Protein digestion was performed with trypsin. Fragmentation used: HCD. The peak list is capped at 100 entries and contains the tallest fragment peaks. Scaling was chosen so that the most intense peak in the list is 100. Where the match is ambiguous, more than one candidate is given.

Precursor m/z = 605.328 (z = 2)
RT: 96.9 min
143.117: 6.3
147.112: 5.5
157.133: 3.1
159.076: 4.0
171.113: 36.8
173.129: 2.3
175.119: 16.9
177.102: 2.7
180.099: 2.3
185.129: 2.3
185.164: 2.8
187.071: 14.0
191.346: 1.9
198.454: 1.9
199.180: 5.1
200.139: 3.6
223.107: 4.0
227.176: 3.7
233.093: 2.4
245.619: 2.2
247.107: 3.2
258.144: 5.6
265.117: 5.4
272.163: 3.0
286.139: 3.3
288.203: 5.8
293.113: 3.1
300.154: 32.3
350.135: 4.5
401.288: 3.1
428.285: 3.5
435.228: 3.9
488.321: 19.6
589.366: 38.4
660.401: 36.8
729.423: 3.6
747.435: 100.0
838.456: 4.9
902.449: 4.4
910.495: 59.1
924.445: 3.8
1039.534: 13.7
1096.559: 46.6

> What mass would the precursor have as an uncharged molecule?
Multiplying (m/z − 1.00728) by 2 gives a neutral mass of 1208.641 Da.

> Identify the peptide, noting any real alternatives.
LGEYSATSLLR
Conf.: 99%

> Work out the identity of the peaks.
y1 +R (175.119), y2 +L (288.203), y3 +L (401.288), y4 +S (488.321), y5 +T (589.366), y6 +A (660.401), y7 +S (747.435), y8 +Y (910.495), y9 +E (1039.534), y10 +G (1096.559), b2 +LG (171.113), b3 +E (300.154), y7-18 (729.423), a2 (143.117), a3 (272.163), int(SA) (159.076), int(GE) (187.071), int(LL-28) (199.180), int(LL) (227.176), int(EY-28) (265.117), int(EY) (293.113), int(GEY) (350.135)

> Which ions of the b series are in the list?
b2 and b3.

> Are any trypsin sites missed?
No site was missed.

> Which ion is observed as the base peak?
It is y7 at m/z 747.435: the last 7 residues (SATSLLR), charge 1+.